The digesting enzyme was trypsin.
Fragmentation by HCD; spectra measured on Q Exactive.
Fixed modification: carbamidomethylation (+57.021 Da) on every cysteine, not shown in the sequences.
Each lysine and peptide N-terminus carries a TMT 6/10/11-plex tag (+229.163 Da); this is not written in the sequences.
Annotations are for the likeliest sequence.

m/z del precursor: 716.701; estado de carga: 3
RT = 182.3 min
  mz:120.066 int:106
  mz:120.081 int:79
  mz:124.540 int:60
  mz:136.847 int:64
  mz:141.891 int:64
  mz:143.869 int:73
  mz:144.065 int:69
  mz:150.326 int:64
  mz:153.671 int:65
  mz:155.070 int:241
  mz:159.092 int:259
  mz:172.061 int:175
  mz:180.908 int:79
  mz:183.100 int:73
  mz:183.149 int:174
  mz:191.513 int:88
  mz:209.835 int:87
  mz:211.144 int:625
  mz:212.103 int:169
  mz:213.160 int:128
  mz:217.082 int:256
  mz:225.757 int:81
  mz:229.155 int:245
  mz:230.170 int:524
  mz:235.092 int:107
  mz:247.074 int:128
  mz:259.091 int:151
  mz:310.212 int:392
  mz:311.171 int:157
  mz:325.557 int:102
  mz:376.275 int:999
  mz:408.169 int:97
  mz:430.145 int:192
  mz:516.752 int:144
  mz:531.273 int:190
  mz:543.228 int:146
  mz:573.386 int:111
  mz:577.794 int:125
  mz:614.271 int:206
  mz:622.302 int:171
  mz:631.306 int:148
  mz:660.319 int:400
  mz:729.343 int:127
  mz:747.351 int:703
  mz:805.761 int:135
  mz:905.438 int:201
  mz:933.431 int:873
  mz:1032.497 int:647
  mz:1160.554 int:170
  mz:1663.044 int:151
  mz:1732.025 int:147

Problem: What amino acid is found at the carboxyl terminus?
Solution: Threonine, T.

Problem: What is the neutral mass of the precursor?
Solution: 2147.081 Da, which is the difference m/z − 1.00728 multiplied by 3.

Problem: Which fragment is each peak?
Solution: y1 +T 120.066; y2 +D 235.092; b2 +WD 531.273; b3 +E 660.319; b4 +S 747.351; b5 +W 933.431; b6 +V 1032.497; b7 +Q 1160.554; y2-H2O 217.082; b4-H2O 729.343; a5 905.438; internal VLP 310.212; W immonium 159.092; whole tag 230.170

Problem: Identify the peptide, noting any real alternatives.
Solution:
1. WDESWVQTVLPLVMDT 99%

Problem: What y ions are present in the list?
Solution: y1 and y2.

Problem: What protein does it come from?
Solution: Chitobiosyldiphosphodolichol beta-mannosyltransferase (ALG1, Q9BT22), residues 449 to 464.

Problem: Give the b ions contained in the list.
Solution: b2, b3, b4, b5, b6 and b7.